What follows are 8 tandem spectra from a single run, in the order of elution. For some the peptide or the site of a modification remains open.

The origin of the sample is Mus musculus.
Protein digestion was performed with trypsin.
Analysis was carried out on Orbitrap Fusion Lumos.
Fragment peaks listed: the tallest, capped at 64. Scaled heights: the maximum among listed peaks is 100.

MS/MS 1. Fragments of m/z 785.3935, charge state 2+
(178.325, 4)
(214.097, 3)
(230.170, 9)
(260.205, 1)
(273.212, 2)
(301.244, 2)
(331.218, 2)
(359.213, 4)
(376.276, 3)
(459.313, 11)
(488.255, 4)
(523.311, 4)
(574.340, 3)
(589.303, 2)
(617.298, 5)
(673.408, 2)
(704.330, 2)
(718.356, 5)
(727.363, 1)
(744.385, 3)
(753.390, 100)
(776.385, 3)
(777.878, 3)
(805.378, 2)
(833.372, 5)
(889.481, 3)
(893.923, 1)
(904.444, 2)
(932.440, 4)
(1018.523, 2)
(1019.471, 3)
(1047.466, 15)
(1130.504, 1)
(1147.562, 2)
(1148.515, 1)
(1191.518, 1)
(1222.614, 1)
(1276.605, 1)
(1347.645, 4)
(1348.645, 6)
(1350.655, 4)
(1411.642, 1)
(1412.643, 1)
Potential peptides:
- [+229.1629]-EQ[+0.9840]ESEVDM[+15.9949]K[+229.1629] (confidence 0.99)
Observed mass: 1568.772 Da
Interpreted peaks:
(178.325, 4) (unassigned)
(214.097, 3) (unassigned)
(230.170, 9) (cleaved tag)
(260.205, 1) (unassigned)
(273.212, 2) (unassigned)
(301.244, 2) (unassigned)
(331.218, 2) (a1+)
(359.213, 4) (b1+)
(376.276, 3) (y1+)
(459.313, 11) (y2-CH4SO+)
(488.255, 4) (b2+)
(523.311, 4) (y2+)
(574.340, 3) (y3-CH4SO+)
(589.303, 2) (a3+)
(617.298, 5) (b3+)
(673.408, 2) (y4-CH4SO+)
(704.330, 2) (b4+)
(718.356, 5) (unassigned)
(727.363, 1) (unassigned)
(744.385, 3) (unassigned)
(753.390, 100) (precursor-CH4SO++)
(776.385, 3) (precursor-H2O++)
(777.878, 3) (unassigned)
(805.378, 2) (a5+)
(833.372, 5) (b5+)
(889.481, 3) (y6-CH4SO+)
(893.923, 1) (unassigned)
(904.444, 2) (a6+)
(932.440, 4) (b6+)
(1018.523, 2) (y7-CH4SO+)
(1019.471, 3) (a7+)
(1047.466, 15) (b7+)
(1130.504, 1) (b8-CH4SO+)
(1147.562, 2) (y8-CH4SO+)
(1148.515, 1) (unassigned)
(1191.518, 1) (unassigned)
(1222.614, 1) (unassigned)
(1276.605, 1) (unassigned)
(1347.645, 4) (unassigned)
(1348.645, 6) (unassigned)
(1350.655, 4) (unassigned)
(1411.642, 1) (unassigned)
(1412.643, 1) (unassigned)

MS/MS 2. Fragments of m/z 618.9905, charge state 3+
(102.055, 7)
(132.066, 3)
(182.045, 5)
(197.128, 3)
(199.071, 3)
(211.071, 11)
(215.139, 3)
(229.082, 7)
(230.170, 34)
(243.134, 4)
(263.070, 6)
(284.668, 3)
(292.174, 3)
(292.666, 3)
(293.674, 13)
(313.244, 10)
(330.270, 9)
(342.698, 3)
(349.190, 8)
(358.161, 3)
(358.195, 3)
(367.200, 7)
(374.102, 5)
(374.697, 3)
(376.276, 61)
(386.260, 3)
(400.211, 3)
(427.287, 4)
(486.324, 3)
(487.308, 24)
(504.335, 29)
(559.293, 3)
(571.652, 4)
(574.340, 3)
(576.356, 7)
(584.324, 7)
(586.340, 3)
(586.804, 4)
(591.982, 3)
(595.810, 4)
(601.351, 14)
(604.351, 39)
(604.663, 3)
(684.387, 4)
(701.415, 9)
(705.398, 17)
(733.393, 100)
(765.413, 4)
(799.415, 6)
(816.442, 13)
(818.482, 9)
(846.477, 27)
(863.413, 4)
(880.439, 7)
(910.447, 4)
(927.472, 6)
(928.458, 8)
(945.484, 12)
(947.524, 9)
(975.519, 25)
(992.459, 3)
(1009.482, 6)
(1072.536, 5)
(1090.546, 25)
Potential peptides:
- [+229.1629]-SSK[+72.0211]ELEDM[+15.9949]NQK[+229.1629] (confidence 0.75)
Observed mass: 1853.950 Da
Interpreted peaks:
(102.055, 7) (Imm-E)
(132.066, 3) (unassigned)
(182.045, 5) (unassigned)
(197.128, 3) (unassigned)
(199.071, 3) (unassigned)
(211.071, 11) (unassigned)
(215.139, 3) (int(EL-CO))
(229.082, 7) (unassigned)
(230.170, 34) (cleaved tag)
(243.134, 4) (int(EL))
(263.070, 6) (int(DM[+15.9949]))
(284.668, 3) (unassigned)
(292.174, 3) (unassigned)
(292.666, 3) (unassigned)
(293.674, 13) (b3-H2O++)
(313.244, 10) (unassigned)
(330.270, 9) (unassigned)
(342.698, 3) (unassigned)
(349.190, 8) (unassigned)
(358.161, 3) (int(LED))
(358.195, 3) (b4-H2O++)
(367.200, 7) (b4++)
(374.102, 5) (unassigned)
(374.697, 3) (y4-NH3++)
(376.276, 61) (y1+)
(386.260, 3) (unassigned)
(400.211, 3) (unassigned)
(427.287, 4) (unassigned)
(486.324, 3) (y2-H2O+)
(487.308, 24) (y2-NH3+)
(504.335, 29) (y2+)
(559.293, 3) (unassigned)
(571.652, 4) (unassigned)
(574.340, 3) (unassigned)
(576.356, 7) (a3+)
(584.324, 7) (unassigned)
(586.340, 3) (b3-H2O+)
(586.804, 4) (unassigned)
(591.982, 3) (unassigned)
(595.810, 4) (unassigned)
(601.351, 14) (y3-NH3+)
(604.351, 39) (b3+)
(604.663, 3) (unassigned)
(684.387, 4) (unassigned)
(701.415, 9) (y4-CH4SO+)
(705.398, 17) (a4+)
(733.393, 100) (b4+)
(765.413, 4) (y4+)
(799.415, 6) (unassigned)
(816.442, 13) (y5-CH4SO+)
(818.482, 9) (a5+)
(846.477, 27) (b5+)
(863.413, 4) (y5-NH3+)
(880.439, 7) (y5+)
(910.447, 4) (unassigned)
(927.472, 6) (unassigned)
(928.458, 8) (unassigned)
(945.484, 12) (y6-CH4SO+)
(947.524, 9) (a6+)
(975.519, 25) (b6+)
(992.459, 3) (y6-NH3+)
(1009.482, 6) (y6+)
(1072.536, 5) (b7-H2O+)
(1090.546, 25) (b7+)

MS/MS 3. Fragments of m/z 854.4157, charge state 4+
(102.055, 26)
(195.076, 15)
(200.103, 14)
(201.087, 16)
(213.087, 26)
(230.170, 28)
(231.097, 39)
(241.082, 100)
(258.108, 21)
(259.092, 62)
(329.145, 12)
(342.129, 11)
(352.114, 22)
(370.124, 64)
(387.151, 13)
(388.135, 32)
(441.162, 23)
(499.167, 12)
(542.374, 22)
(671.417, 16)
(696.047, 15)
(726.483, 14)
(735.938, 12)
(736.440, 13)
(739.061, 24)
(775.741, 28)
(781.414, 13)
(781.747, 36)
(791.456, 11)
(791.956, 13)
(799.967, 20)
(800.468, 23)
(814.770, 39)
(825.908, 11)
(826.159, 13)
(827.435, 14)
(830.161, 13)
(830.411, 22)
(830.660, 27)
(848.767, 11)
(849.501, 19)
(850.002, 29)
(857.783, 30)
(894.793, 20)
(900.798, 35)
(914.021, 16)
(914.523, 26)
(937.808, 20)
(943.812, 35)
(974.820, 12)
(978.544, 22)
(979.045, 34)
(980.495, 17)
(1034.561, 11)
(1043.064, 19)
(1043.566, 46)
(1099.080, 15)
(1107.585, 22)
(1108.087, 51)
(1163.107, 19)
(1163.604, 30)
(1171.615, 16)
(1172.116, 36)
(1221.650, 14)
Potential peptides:
- [+229.1629]-S[+79.9663]DEETEQVEEEAQEEEEK[+229.1629]PRPK[+229.1629] picked at isotope +2 (confidence 0.30)
- [+229.1629]-SDEET[+79.9663]EQVEEEAQEEEEK[+229.1629]PRPK[+229.1629] picked at isotope +2 (confidence 0.30)
The fragments leave the site open.
Observed mass: 3413.634 Da (M+2 peak)
Interpreted peaks, assuming the first:
(102.055, 26) (Imm-E)
(195.076, 15) (unassigned)
(200.103, 14) (unassigned)
(201.087, 16) (unassigned)
(213.087, 26) (unassigned)
(230.170, 28) (cleaved tag)
(231.097, 39) (unassigned)
(241.082, 100) (unassigned)
(258.108, 21) (unassigned)
(259.092, 62) (unassigned)
(329.145, 12) (unassigned)
(342.129, 11) (unassigned)
(352.114, 22) (unassigned)
(370.124, 64) (unassigned)
(387.151, 13) (unassigned)
(388.135, 32) (unassigned)
(441.162, 23) (unassigned)
(499.167, 12) (unassigned)
(542.374, 22) (y5++)
(671.417, 16) (y7++)
(696.047, 15) (unassigned)
(726.483, 14) (y4+)
(735.938, 12) (y8++)
(736.440, 13) (y8++ 13C)
(739.061, 24) (unassigned)
(775.741, 28) (unassigned)
(781.414, 13) (unassigned)
(781.747, 36) (unassigned)
(791.456, 11) (y9-H2O++)
(791.956, 13) (y9-H2O++ 13C)
(799.967, 20) (unassigned)
(800.468, 23) (unassigned)
(814.770, 39) (unassigned)
(825.908, 11) (unassigned)
(826.159, 13) (unassigned)
(827.435, 14) (unassigned)
(830.161, 13) (unassigned)
(830.411, 22) (unassigned)
(830.660, 27) (unassigned)
(848.767, 11) (unassigned)
(849.501, 19) (unassigned)
(850.002, 29) (unassigned)
(857.783, 30) (unassigned)
(894.793, 20) (unassigned)
(900.798, 35) (unassigned)
(914.021, 16) (unassigned)
(914.523, 26) (unassigned)
(937.808, 20) (unassigned)
(943.812, 35) (unassigned)
(974.820, 12) (unassigned)
(978.544, 22) (unassigned)
(979.045, 34) (unassigned)
(980.495, 17) (unassigned)
(1034.561, 11) (unassigned)
(1043.064, 19) (unassigned)
(1043.566, 46) (unassigned)
(1099.080, 15) (unassigned)
(1107.585, 22) (unassigned)
(1108.087, 51) (unassigned)
(1163.107, 19) (unassigned)
(1163.604, 30) (unassigned)
(1171.615, 16) (unassigned)
(1172.116, 36) (unassigned)
(1221.650, 14) (unassigned)

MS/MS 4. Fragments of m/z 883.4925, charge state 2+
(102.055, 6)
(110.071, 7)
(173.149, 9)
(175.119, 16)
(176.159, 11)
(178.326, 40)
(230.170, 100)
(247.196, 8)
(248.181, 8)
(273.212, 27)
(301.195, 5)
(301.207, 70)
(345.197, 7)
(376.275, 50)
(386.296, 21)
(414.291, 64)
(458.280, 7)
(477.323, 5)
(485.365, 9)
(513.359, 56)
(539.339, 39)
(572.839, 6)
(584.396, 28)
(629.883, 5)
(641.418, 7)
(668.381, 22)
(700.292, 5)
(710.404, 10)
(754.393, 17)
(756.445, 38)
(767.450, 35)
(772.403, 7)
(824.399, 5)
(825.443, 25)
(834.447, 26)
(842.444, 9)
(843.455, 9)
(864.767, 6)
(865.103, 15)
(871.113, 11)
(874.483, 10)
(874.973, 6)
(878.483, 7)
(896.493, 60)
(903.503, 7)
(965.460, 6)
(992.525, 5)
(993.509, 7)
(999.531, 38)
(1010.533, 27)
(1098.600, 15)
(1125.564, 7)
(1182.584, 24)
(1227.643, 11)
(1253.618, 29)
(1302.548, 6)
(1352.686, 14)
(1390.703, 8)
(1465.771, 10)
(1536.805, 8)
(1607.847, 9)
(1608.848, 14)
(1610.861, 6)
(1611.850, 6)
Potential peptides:
- [+229.1629]-AIVAGDQN[+0.9840]VEYK[+229.1629] (confidence 0.95)
Observed mass: 1764.970 Da
Interpreted peaks:
(102.055, 6) (Imm-E)
(110.071, 7) (unassigned)
(173.149, 9) (unassigned)
(175.119, 16) (unassigned)
(176.159, 11) (unassigned)
(178.326, 40) (unassigned)
(230.170, 100) (cleaved tag)
(247.196, 8) (unassigned)
(248.181, 8) (unassigned)
(273.212, 27) (a1+)
(301.195, 5) (unassigned)
(301.207, 70) (b1+)
(345.197, 7) (unassigned)
(376.275, 50) (y1+)
(386.296, 21) (a2+)
(414.291, 64) (b2+)
(458.280, 7) (unassigned)
(477.323, 5) (unassigned)
(485.365, 9) (a3+)
(513.359, 56) (b3+)
(539.339, 39) (y2+)
(572.839, 6) (unassigned)
(584.396, 28) (b4+)
(629.883, 5) (unassigned)
(641.418, 7) (b5+)
(668.381, 22) (y3+)
(700.292, 5) (unassigned)
(710.404, 10) (unassigned)
(754.393, 17) (unassigned)
(756.445, 38) (b6+)
(767.450, 35) (y4+)
(772.403, 7) (unassigned)
(824.399, 5) (unassigned)
(825.443, 25) (unassigned)
(834.447, 26) (unassigned)
(842.444, 9) (unassigned)
(843.455, 9) (unassigned)
(864.767, 6) (unassigned)
(865.103, 15) (unassigned)
(871.113, 11) (unassigned)
(874.483, 10) (precursor-H2O++)
(874.973, 6) (precursor-NH3++)
(878.483, 7) (unassigned)
(896.493, 60) (unassigned)
(903.503, 7) (unassigned)
(965.460, 6) (unassigned)
(992.525, 5) (y6-H2O+)
(993.509, 7) (y6-NH3+)
(999.531, 38) (b8+)
(1010.533, 27) (y6+)
(1098.600, 15) (b9+)
(1125.564, 7) (y7+)
(1182.584, 24) (y8+)
(1227.643, 11) (b10+)
(1253.618, 29) (y9+)
(1302.548, 6) (unassigned)
(1352.686, 14) (y10+)
(1390.703, 8) (b11+)
(1465.771, 10) (y11+)
(1536.805, 8) (unassigned)
(1607.847, 9) (unassigned)
(1608.848, 14) (unassigned)
(1610.861, 6) (unassigned)
(1611.850, 6) (unassigned)

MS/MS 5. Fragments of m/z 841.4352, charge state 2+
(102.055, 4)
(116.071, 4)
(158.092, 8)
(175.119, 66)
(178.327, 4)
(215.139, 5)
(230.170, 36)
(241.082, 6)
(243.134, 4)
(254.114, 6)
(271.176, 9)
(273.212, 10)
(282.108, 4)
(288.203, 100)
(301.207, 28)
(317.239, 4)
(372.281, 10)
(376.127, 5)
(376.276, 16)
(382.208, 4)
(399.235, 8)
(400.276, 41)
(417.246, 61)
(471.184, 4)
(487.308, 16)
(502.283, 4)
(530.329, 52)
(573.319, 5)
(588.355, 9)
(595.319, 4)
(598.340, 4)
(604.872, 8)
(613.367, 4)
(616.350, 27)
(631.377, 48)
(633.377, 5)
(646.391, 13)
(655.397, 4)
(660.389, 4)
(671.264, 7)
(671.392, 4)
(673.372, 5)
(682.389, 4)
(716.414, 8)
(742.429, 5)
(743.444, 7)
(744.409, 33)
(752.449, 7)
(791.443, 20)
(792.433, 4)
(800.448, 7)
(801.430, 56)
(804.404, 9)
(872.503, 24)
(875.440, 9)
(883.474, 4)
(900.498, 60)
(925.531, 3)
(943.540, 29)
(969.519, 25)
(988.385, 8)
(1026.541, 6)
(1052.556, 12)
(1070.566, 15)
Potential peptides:
- [+229.1629]-AVSEQGVC[+45.9877]TLEIR picked at isotope +2 (confidence 0.99)
Observed mass: 1680.856 Da (M+2 peak)
Interpreted peaks:
(102.055, 4) (Imm-E)
(116.071, 4) (unassigned)
(158.092, 8) (y1-NH3+)
(175.119, 66) (y1+)
(178.327, 4) (unassigned)
(215.139, 5) (int(TL))
(230.170, 36) (cleaved tag)
(241.082, 6) (unassigned)
(243.134, 4) (int(LE))
(254.114, 6) (unassigned)
(271.176, 9) (y2-NH3+)
(273.212, 10) (a1+)
(282.108, 4) (unassigned)
(288.203, 100) (y2+)
(301.207, 28) (b1+)
(317.239, 4) (unassigned)
(372.281, 10) (a2+)
(376.127, 5) (unassigned)
(376.276, 16) (unassigned)
(382.208, 4) (unassigned)
(399.235, 8) (y3-H2O+)
(400.276, 41) (b2+)
(417.246, 61) (y3+)
(471.184, 4) (unassigned)
(487.308, 16) (b3+)
(502.283, 4) (unassigned)
(530.329, 52) (y4+)
(573.319, 5) (unassigned)
(588.355, 9) (a4+)
(595.319, 4) (unassigned)
(598.340, 4) (b4-H2O+)
(604.872, 8) (unassigned)
(613.367, 4) (y5-H2O+)
(616.350, 27) (b4+)
(631.377, 48) (y5+)
(633.377, 5) (unassigned)
(646.391, 13) (unassigned)
(655.397, 4) (unassigned)
(660.389, 4) (unassigned)
(671.264, 7) (unassigned)
(671.392, 4) (unassigned)
(673.372, 5) (unassigned)
(682.389, 4) (unassigned)
(716.414, 8) (a5+)
(742.429, 5) (unassigned)
(743.444, 7) (unassigned)
(744.409, 33) (b5+)
(752.449, 7) (unassigned)
(791.443, 20) (unassigned)
(792.433, 4) (unassigned)
(800.448, 7) (unassigned)
(801.430, 56) (b6+)
(804.404, 9) (unassigned)
(872.503, 24) (a7+)
(875.440, 9) (unassigned)
(883.474, 4) (b7-NH3+)
(900.498, 60) (b7+)
(925.531, 3) (unassigned)
(943.540, 29) (unassigned)
(969.519, 25) (unassigned)
(988.385, 8) (unassigned)
(1026.541, 6) (unassigned)
(1052.556, 12) (unassigned)
(1070.566, 15) (unassigned)

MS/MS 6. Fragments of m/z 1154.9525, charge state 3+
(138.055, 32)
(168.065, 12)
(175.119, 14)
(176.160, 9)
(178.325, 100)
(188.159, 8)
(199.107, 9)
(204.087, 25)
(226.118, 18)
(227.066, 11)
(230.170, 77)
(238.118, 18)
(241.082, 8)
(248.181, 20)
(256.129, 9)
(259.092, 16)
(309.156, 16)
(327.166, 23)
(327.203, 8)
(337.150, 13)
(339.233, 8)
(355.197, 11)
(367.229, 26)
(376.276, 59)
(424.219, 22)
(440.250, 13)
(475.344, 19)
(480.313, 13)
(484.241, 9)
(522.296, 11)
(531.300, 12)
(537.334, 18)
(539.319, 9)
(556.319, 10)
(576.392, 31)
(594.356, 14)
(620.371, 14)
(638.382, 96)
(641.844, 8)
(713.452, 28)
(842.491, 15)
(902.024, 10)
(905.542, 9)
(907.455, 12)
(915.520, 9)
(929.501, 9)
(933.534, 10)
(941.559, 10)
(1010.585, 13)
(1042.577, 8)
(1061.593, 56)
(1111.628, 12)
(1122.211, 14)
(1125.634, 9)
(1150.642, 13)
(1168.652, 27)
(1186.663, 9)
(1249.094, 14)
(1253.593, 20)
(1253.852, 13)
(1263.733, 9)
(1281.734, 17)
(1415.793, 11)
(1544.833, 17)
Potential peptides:
- [+229.1629]-HLGTPPTQPSAVEPQTLVLGTS[+79.9663]VEHTVK[+229.1629] picked at isotope +1 (confidence 0.95)
Observed mass: 3461.836 Da (M+1 peak)
Interpreted peaks:
(138.055, 32) (unassigned)
(168.065, 12) (unassigned)
(175.119, 14) (unassigned)
(176.160, 9) (unassigned)
(178.325, 100) (unassigned)
(188.159, 8) (unassigned)
(199.107, 9) (int(TP))
(204.087, 25) (unassigned)
(226.118, 18) (int(QP))
(227.066, 11) (unassigned)
(230.170, 77) (cleaved tag)
(238.118, 18) (int(GTP-H2O))
(241.082, 8) (unassigned)
(248.181, 20) (unassigned)
(256.129, 9) (int(GTP))
(259.092, 16) (unassigned)
(309.156, 16) (int(PTQ-H2O))
(327.166, 23) (int(PTQ))
(327.203, 8) (unassigned)
(337.150, 13) (unassigned)
(339.233, 8) (a1+)
(355.197, 11) (int(PSAV))
(367.229, 26) (b1+)
(376.276, 59) (y1+)
(424.219, 22) (int(PPTQ))
(440.250, 13) (int(PQTL))
(475.344, 19) (y2+)
(480.313, 13) (b2+)
(484.241, 9) (int(PSAVE))
(522.296, 11) (b8-H2O++)
(531.300, 12) (b8++)
(537.334, 18) (b3+)
(539.319, 9) (int(PQTLV))
(556.319, 10) (y8-H3PO4++)
(576.392, 31) (y3+)
(594.356, 14) (unassigned)
(620.371, 14) (b4-H2O+)
(638.382, 96) (b4+)
(641.844, 8) (unassigned)
(713.452, 28) (y4+)
(842.491, 15) (y5+)
(902.024, 10) (unassigned)
(905.542, 9) (a7+)
(907.455, 12) (unassigned)
(915.520, 9) (b7-H2O+)
(929.501, 9) (unassigned)
(933.534, 10) (b7+)
(941.559, 10) (y6+)
(1010.585, 13) (y7-H3PO4+)
(1042.577, 8) (unassigned)
(1061.593, 56) (b8+)
(1111.628, 12) (y8-H3PO4+)
(1122.211, 14) (unassigned)
(1125.634, 9) (unassigned)
(1150.642, 13) (unassigned)
(1168.652, 27) (y9-H3PO4+)
(1186.663, 9) (unassigned)
(1249.094, 14) (unassigned)
(1253.593, 20) (unassigned)
(1253.852, 13) (unassigned)
(1263.733, 9) (unassigned)
(1281.734, 17) (y10-H3PO4+)
(1415.793, 11) (b12+)
(1544.833, 17) (b13+)

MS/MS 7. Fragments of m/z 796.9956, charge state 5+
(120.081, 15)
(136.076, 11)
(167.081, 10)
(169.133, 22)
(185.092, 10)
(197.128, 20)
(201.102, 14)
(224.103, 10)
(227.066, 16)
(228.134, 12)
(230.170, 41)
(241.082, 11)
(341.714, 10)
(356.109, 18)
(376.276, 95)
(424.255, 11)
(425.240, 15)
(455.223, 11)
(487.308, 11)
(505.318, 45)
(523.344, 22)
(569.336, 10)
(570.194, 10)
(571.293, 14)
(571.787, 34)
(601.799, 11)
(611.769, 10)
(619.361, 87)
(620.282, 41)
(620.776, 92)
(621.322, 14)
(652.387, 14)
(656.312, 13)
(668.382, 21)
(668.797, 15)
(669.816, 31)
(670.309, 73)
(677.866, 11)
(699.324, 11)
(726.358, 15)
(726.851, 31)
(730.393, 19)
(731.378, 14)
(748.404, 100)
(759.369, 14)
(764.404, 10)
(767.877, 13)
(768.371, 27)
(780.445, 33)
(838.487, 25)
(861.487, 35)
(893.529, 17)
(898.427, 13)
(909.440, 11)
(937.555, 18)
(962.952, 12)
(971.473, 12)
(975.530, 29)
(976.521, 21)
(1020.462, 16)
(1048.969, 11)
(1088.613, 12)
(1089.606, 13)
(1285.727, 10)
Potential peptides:
- [+229.1629]-RNS[+79.9663]LESQ[+0.9840]DVLTNQEDGPSISESPVLNIENEK[+229.1629] (confidence 0.85)
Observed mass: 3979.942 Da
Interpreted peaks:
(120.081, 15) (unassigned)
(136.076, 11) (unassigned)
(167.081, 10) (int(PS-H2O))
(169.133, 22) (int(PV-CO))
(185.092, 10) (int(PS))
(197.128, 20) (int(PV))
(201.102, 14) (unassigned)
(224.103, 10) (unassigned)
(227.066, 16) (unassigned)
(228.134, 12) (int(LN))
(230.170, 41) (cleaved tag)
(241.082, 11) (unassigned)
(341.714, 10) (b4-H3PO4++)
(356.109, 18) (unassigned)
(376.276, 95) (y1+)
(424.255, 11) (int(PVLN))
(425.240, 15) (unassigned)
(455.223, 11) (b5++)
(487.308, 11) (y2-H2O+)
(505.318, 45) (y2+)
(523.344, 22) (unassigned)
(569.336, 10) (b3-H3PO4+)
(570.194, 10) (unassigned)
(571.293, 14) (unassigned)
(571.787, 34) (b8-H3PO4++)
(601.799, 11) (unassigned)
(611.769, 10) (b8-H2O++)
(619.361, 87) (y3+)
(620.282, 41) (unassigned)
(620.776, 92) (b8++)
(621.322, 14) (b9-H3PO4++)
(652.387, 14) (unassigned)
(656.312, 13) (unassigned)
(668.382, 21) (unassigned)
(668.797, 15) (unassigned)
(669.816, 31) (unassigned)
(670.309, 73) (b9++)
(677.866, 11) (b10-H3PO4++)
(699.324, 11) (unassigned)
(726.358, 15) (unassigned)
(726.851, 31) (b10++)
(730.393, 19) (y4-H2O+)
(731.378, 14) (y4-NH3+)
(748.404, 100) (y4+)
(759.369, 14) (unassigned)
(764.404, 10) (unassigned)
(767.877, 13) (unassigned)
(768.371, 27) (b11-H2O++)
(780.445, 33) (unassigned)
(838.487, 25) (unassigned)
(861.487, 35) (y5+)
(893.529, 17) (unassigned)
(898.427, 13) (b13++)
(909.440, 11) (b5+)
(937.555, 18) (unassigned)
(962.952, 12) (b14++)
(971.473, 12) (b15-H3PO4++)
(975.530, 29) (y6+)
(976.521, 21) (unassigned)
(1020.462, 16) (b15++)
(1048.969, 11) (b16++)
(1088.613, 12) (y7+)
(1089.606, 13) (unassigned)
(1285.727, 10) (unassigned)

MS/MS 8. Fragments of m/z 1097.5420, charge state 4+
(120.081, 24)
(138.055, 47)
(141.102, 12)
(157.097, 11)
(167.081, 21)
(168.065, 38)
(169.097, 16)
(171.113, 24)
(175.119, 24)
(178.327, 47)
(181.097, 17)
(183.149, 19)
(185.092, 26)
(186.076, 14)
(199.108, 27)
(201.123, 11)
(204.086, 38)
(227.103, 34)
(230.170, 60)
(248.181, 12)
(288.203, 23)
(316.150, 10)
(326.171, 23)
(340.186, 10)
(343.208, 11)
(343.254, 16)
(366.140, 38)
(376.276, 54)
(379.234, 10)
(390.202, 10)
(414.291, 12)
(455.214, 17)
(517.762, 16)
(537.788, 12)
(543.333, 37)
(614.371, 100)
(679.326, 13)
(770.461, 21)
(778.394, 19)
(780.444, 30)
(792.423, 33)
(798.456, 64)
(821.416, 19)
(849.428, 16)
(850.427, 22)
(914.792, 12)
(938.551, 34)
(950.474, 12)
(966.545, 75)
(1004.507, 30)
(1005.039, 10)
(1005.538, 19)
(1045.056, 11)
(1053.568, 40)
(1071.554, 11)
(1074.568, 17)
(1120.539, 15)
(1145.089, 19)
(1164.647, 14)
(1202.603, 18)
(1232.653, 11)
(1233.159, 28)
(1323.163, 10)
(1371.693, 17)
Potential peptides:
- [+229.1629]-LAEAPSPAPTPSPTPLEDFGLQTSASPGRLS[+79.9663]PDFVEELR picked at isotope +1 (confidence 0.50)
- [+229.1629]-LAEAPSPAPTPSPTPLEDFGLQTSAS[+79.9663]PGRLSPDFVEELR picked at isotope +1 (confidence 0.15)
- [+229.1629]-LAEAPSPAPTPSPTPLEDFGLQTS[+79.9663]ASPGRLSPDFVEELR picked at isotope +1 (confidence 0.05)
- [+229.1629]-LAEAPSPAPTPSPTPLEDFGLQ[+0.9840]T[+79.9663]SASPGRLSPDFVEELR (confidence 0.05)
Observed mass: 4386.139 Da (M+1 peak)
Interpreted peaks, assuming the first:
(120.081, 24) (Imm-F)
(138.055, 47) (unassigned)
(141.102, 12) (unassigned)
(157.097, 11) (unassigned)
(167.081, 21) (unassigned)
(168.065, 38) (unassigned)
(169.097, 16) (unassigned)
(171.113, 24) (unassigned)
(175.119, 24) (y1+)
(178.327, 47) (unassigned)
(181.097, 17) (unassigned)
(183.149, 19) (unassigned)
(185.092, 26) (unassigned)
(186.076, 14) (unassigned)
(199.108, 27) (unassigned)
(201.123, 11) (unassigned)
(204.086, 38) (unassigned)
(227.103, 34) (unassigned)
(230.170, 60) (cleaved tag)
(248.181, 12) (unassigned)
(288.203, 23) (y2+)
(316.150, 10) (unassigned)
(326.171, 23) (unassigned)
(340.186, 10) (int(PLE))
(343.208, 11) (unassigned)
(343.254, 16) (b1+)
(366.140, 38) (unassigned)
(376.276, 54) (unassigned)
(379.234, 10) (unassigned)
(390.202, 10) (unassigned)
(414.291, 12) (b2+)
(455.214, 17) (int(PLED))
(517.762, 16) (unassigned)
(537.788, 12) (unassigned)
(543.333, 37) (b3+)
(614.371, 100) (b4+)
(679.326, 13) (unassigned)
(770.461, 21) (a6+)
(778.394, 19) (unassigned)
(780.444, 30) (b6-H2O+)
(792.423, 33) (y6+)
(798.456, 64) (b6+)
(821.416, 19) (unassigned)
(849.428, 16) (unassigned)
(850.427, 22) (unassigned)
(914.792, 12) (unassigned)
(938.551, 34) (a8+)
(950.474, 12) (unassigned)
(966.545, 75) (b8+)
(1004.507, 30) (y8+)
(1005.039, 10) (unassigned)
(1005.538, 19) (unassigned)
(1045.056, 11) (unassigned)
(1053.568, 40) (unassigned)
(1071.554, 11) (unassigned)
(1074.568, 17) (unassigned)
(1120.539, 15) (unassigned)
(1145.089, 19) (unassigned)
(1164.647, 14) (b10+)
(1202.603, 18) (unassigned)
(1232.653, 11) (unassigned)
(1233.159, 28) (unassigned)
(1323.163, 10) (y24-H3PO4++)
(1371.693, 17) (y25-H3PO4++)